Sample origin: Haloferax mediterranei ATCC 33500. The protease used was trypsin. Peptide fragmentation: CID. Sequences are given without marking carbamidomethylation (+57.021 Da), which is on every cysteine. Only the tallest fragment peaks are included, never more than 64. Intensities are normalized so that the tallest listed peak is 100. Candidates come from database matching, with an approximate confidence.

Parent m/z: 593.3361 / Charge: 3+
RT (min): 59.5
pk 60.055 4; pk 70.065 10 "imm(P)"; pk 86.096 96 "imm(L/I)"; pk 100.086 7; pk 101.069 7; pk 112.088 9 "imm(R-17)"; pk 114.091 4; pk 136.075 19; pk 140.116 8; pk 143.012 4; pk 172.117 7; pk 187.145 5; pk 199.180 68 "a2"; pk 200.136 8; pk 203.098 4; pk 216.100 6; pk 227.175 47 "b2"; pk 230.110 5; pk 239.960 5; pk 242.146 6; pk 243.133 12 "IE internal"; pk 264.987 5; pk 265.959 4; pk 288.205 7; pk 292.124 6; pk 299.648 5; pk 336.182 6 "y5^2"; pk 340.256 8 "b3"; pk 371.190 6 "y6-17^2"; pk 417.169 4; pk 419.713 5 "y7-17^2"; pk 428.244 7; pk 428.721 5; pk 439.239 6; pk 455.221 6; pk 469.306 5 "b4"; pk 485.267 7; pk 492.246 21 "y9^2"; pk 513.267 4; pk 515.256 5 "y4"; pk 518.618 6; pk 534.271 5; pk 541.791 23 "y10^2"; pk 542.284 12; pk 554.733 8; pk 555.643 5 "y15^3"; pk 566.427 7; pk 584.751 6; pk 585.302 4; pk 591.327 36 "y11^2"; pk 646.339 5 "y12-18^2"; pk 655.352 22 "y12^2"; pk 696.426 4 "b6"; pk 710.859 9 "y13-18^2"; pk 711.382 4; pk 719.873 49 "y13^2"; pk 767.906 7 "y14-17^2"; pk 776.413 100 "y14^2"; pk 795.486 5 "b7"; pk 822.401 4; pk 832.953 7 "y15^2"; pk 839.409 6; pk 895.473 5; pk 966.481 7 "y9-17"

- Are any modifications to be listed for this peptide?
  Modifications to report: none.

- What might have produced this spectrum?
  {"LIIEQVVGAPSRPNER": "confident"}